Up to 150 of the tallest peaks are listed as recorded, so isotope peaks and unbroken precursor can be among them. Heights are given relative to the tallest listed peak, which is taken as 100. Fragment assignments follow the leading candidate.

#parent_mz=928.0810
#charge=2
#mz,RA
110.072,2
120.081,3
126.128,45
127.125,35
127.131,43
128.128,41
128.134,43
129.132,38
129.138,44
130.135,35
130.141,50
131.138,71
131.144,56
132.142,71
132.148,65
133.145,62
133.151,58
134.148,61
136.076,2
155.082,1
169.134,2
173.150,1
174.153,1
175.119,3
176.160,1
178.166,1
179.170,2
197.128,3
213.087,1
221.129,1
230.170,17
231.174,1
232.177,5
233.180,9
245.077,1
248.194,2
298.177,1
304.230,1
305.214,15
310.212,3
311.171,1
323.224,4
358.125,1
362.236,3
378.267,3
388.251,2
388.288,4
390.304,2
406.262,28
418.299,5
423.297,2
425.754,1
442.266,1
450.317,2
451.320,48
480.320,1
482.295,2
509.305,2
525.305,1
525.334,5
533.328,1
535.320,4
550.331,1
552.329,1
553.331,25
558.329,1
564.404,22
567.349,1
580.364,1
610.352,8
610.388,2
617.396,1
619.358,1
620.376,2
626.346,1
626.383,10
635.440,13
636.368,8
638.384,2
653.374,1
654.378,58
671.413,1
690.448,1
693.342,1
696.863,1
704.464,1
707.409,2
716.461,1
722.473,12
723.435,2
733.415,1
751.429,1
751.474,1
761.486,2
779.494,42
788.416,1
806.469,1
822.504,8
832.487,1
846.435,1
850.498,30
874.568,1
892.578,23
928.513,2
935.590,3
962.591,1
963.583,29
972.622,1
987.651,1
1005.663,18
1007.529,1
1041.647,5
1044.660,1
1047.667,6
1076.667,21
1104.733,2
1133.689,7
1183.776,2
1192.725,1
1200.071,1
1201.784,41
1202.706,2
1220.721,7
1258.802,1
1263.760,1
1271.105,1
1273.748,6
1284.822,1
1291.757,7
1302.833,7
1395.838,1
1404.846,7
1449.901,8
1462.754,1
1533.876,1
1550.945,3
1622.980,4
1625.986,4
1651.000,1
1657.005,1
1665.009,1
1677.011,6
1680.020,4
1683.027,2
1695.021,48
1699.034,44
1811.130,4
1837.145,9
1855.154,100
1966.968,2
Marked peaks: 120.081 -> Imm-F, 126.128 -> reporter, 127.125 -> reporter, 127.131 -> reporter, 128.128 -> reporter, 128.134 -> reporter, 129.132 -> reporter, 129.138 -> reporter, 130.135 -> reporter, 130.141 -> reporter, 131.138 -> reporter, 131.144 -> reporter, 132.142 -> reporter, 132.148 -> reporter, 133.145 -> reporter, 133.151 -> reporter, 134.148 -> reporter, 169.134 -> PV-28 internal, 197.128 -> PV internal, 298.177 -> TPV internal, 305.214 -> cleaved tag, 310.212 -> PVL internal, 378.267 -> a1, 406.262 -> b1, 423.297 -> PVLL internal, 451.320 -> y1, 480.320 -> PVLLG internal, 525.334 -> a2, 535.320 -> b2-18, 553.331 -> b2, 564.404 -> y2, 567.349 -> PVLLGS internal, 626.383 -> a3, 635.440 -> y3, 636.368 -> b3-18, 654.378 -> b3, 704.464 -> y4-18, 722.473 -> y4, 723.435 -> a4, 733.415 -> b4-18, 751.429 -> b4, 761.486 -> y5-18, 779.494 -> y5, 822.504 -> a5, 832.487 -> b5-18, 850.498 -> b5, 874.568 -> y6-18, 892.578 -> y6, 935.590 -> a6, 963.583 -> b6, 987.651 -> y7-18, 1005.663 -> y7, 1076.667 -> b7, 1104.733 -> y8, 1133.689 -> b8, 1183.776 -> y9-18, 1192.725 -> a9, 1201.784 -> y9, 1202.706 -> b9-18, 1220.721 -> b9, 1263.760 -> a10, 1273.748 -> b10-18, 1284.822 -> y10-18, 1291.757 -> b10, 1302.833 -> y10, 1404.846 -> b11, 1449.901 -> y11, 1855.154 -> prec
Leading candidate: [TMTpro]-TFTPVLLGSALK[TMTpro]
Estimated confidence: very strong, 99%
Other possibilities: none
Elemental formula: C75[13C]14H149N15[15N]4O22 | Calculated monoisotopic mass: 1854.1476 Da | Precursor error: -0.1 ppm | Cleavages seen: 11 of 11 | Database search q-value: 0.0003 | Protein match: Elongation factor G, mitochondrial (GFM1, A0A9F2W9A9) | Residues: 280-291 | Organism: Python bivittatus

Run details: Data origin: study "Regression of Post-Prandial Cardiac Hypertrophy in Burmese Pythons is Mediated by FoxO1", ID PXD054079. Sample species: Python bivittatus. The sample: material: heart ventricle tissue; mixed: pooled feeding timepoints (TMT multiplex). Proteins were cut into peptides with trypsin. The data come from Q Exactive HF-X. Charge deconvolution was applied to those fragments whose charge was readable.